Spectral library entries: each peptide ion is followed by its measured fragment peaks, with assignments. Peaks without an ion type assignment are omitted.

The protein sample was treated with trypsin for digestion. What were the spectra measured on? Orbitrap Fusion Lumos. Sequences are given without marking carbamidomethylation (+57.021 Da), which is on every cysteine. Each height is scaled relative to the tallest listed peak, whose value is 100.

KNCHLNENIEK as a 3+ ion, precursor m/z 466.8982
102.055 [27%] imm(E)
110.071 [60%] imm(H)
129.102 [100%] y1-18
130.086 [71%] y1-17
147.113 [86%] y1
200.139 [7%] int LN-28
226.082 [7%] int NE-18
226.118 [4%] b2-17
228.135 [10%] int LN
244.092 [24%] int NE
258.144 [36%] y2-18
275.080 [7%] int NC
276.155 [18%] y2
298.096 [10%] int CH
357.176 [4%] int LNE
358.134 [20%] int NEN
386.150 [8%] b3-17
389.239 [9%] y3
412.137 [15%] int NCH
471.216 [9%] int LNEN
503.280 [10%] y4
512.239 [42%] a4
523.206 [23%] b4-17
525.222 [9%] int NCHL
540.233 [71%] b4
614.311 [8%] y5-18
627.285 [4%] y10-17(2+)
632.318 [12%] y5
635.795 [9%] y10(2+)
636.290 [13%] b5-17
653.318 [14%] b5
729.341 [7%] y6-17
739.365 [8%] a6
746.365 [34%] y6
750.331 [20%] b6-17
767.367 [18%] b6
859.456 [12%] y7
868.409 [10%] a7
879.378 [27%] b7-17
896.400 [36%] b7
993.419 [60%] b8-17
996.508 [12%] y8
1010.446 [58%] b8
Confidence in the match: 0.99

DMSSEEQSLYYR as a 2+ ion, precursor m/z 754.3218
101.071 [1%] imm(Q)
102.055 [5%] imm(E)
104.053 [4%] imm(M)
136.075 [5%] imm(Y)
147.076 [4%] int SS-28
157.060 [6%] int SS-18
158.092 [2%] y1-17
175.071 [5%] int SS
175.119 [25%] y1
189.087 [3%] int SE-28
198.088 [2%] int QS-18
199.072 [5%] int SE-18
216.097 [1%] int QS
217.081 [8%] int SE
219.079 [100%] a2
229.063 [3%] b2-18
231.097 [1%] int EE-28
240.097 [4%] int EQ-18
241.081 [4%] int EE-18
247.074 [38%] b2
258.109 [4%] int EQ
259.091 [4%] int EE
286.103 [9%] int SSE-18
304.114 [4%] int SSE
316.095 [15%] b3-18
321.156 [7%] y2-17
327.131 [4%] int YY
334.106 [12%] b3
338.182 [30%] y2
346.123 [5%] int SEE
369.138 [4%] int EEQ-18
387.153 [3%] int EEQ
403.128 [7%] b4-18
421.137 [2%] b4
433.157 [3%] int SSEE
474.181 [2%] int SEEQ
484.219 [5%] y3-17
492.248 [1%] int QSLY
501.245 [45%] y3
532.170 [4%] b5-18
550.184 [2%] b5
597.297 [1%] y4-17
614.329 [21%] y4
661.215 [1%] b6-18
679.225 [1%] b6
683.352 [1%] y5-18
701.361 [62%] y5
811.414 [4%] y6-18
812.394 [13%] y6-17
829.418 [59%] y6
940.449 [9%] y7-18
941.441 [7%] y7-17
958.460 [81%] y7
1069.495 [6%] y8-18
1070.483 [5%] y8-17
1087.501 [47%] y8
1156.526 [9%] y9-18
1174.534 [64%] y9
1243.554 [12%] y10-18
1261.567 [84%] y10
Confidence in the match: 0.99

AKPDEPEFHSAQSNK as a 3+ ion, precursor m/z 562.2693
110.071 [5%] imm(H)
129.102 [100%] y1-18
130.086 [2%] y1-17
147.112 [6%] y1
183.112 [4%] b2-17
185.092 [5%] int PD-28
200.139 [14%] b2
209.091 [2%] int EP-18
213.087 [19%] int PD
225.099 [1%] int HS
227.102 [5%] int EP
244.126 [2%] y2-17
245.077 [2%] int DE
261.155 [4%] y2
285.136 [1%] int FH
342.129 [21%] int PDE
348.187 [5%] y3
374.165 [2%] int SAQS
439.185 [2%] int PDEP
458.232 [1%] y4-18
459.219 [1%] y4-17
476.247 [3%] y4
511.226 [2%] int PEFH
547.282 [6%] y5
568.227 [4%] int PDEPE
634.314 [16%] y6
685.798 [1%] y12-18(2+)
686.290 [1%] y12-17(2+)
694.812 [6%] y12(2+)
715.295 [3%] int PDEPEF
753.368 [2%] y7-18
754.348 [2%] y7-17
771.372 [17%] y7
918.442 [12%] y8
1047.475 [4%] y9
1126.525 [2%] y10-18
1127.508 [3%] y10-17
1144.535 [55%] y10
1255.567 [21%] y11-18
1273.577 [10%] y11
1388.604 [2%] y12
1467.650 [12%] y13-18
1485.657 [71%] y13
Confidence in the match: 0.99

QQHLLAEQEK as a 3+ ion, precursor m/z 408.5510
101.071 [19%] a1
101.107 [3%] imm(K)
102.055 [22%] imm(E)
110.071 [36%] imm(H)
129.102 [43%] y1-18
130.086 [27%] y1-17
147.112 [47%] y1
239.113 [11%] b2-18
240.098 [18%] b2-17
258.145 [22%] y2-18
276.155 [13%] y2
376.171 [27%] b3-18
377.156 [100%] b3-17
386.203 [15%] y3-18
387.188 [34%] y3-17
394.181 [26%] b3
489.257 [12%] b4-18
490.240 [66%] b4-17
515.242 [27%] y4-18
533.253 [19%] y4
603.323 [23%] b5-17
604.293 [58%] y5
674.360 [4%] b6-17
717.376 [23%] y6
Confidence in the match: 0.99